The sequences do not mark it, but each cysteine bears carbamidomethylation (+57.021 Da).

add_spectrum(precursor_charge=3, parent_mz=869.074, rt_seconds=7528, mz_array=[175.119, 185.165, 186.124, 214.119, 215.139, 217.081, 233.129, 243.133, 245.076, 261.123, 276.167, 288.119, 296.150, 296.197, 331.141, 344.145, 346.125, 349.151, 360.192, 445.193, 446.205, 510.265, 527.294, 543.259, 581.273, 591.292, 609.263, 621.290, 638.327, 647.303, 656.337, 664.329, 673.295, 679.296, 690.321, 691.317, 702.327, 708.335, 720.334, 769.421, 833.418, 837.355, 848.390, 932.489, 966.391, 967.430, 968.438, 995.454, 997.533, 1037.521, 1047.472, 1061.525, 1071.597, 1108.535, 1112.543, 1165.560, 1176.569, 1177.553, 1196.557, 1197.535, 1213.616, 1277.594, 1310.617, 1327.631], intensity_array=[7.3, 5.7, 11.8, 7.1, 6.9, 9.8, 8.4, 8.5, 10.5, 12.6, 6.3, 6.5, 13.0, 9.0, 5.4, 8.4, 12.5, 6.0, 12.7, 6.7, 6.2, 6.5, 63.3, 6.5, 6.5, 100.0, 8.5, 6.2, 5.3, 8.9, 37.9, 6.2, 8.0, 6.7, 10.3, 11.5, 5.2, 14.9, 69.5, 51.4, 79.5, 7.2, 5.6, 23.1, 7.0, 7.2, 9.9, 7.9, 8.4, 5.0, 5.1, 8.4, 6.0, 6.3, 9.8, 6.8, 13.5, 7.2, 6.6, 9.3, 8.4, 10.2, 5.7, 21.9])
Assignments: 175.119 [y_1], 215.139 [EL-CO internal], 217.081 [TD internal], 233.129 [PY-CO internal], 243.133 [EL internal], 245.076 [DE internal], 261.123 [PY internal], 276.167 [y_2], 288.119 [SAE internal], 296.150 [y_5++], 331.141 [b_3-H2O], 344.145 [DEV internal], 346.125 [TDE internal], 349.151 [b_3], 360.192 [PYV internal], 445.193 [TDEV internal], 446.205 [b_4], 527.294 [y_5-CH4SO], 581.273 [a_5], 591.292 [y_5], 609.263 [b_5], 647.303 [PYVSAE internal], 656.337 [y_6-CH4SO], 690.321 [b_6-H2O], 691.317 [b_6-NH3], 702.327 [y_6-H2O], 708.335 [b_6], 720.334 [y_6], 769.421 [y_7-CH4SO], 833.418 [y_7], 848.390 [b_8-H2O], 932.489 [y_8], 995.454 [b_9], 997.533 [y_9-CH4SO], 1061.525 [y_9], 1108.535 [b_10], 1165.560 [b_11], 1176.569 [y_10], 1177.553 [y_21-NH3++], 1277.594 [y_11], 1310.617 [b_12-H2O]
Candidate: FSNPYVSAELGYTDEVIEPAM(ox)TR (99%)
Mods: oxidation on M21
Monoisotopic mass: 2604.2054 Da
Intensity explained: 80%
Bonds covered: 16 of 22
Observed mass: 2604.200 Da
Order not shown by the fragments: F1-N3, S7-E9, P19-M21

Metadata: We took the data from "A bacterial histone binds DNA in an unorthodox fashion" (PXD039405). The sample: organism: Bdellovibrio bacteriovorus; material: cells; extract: whole cell extract; method: Q Exactive, HCD, 120 min gradient. Proteins were digested with trypsin. Fragmentation technique: HCD.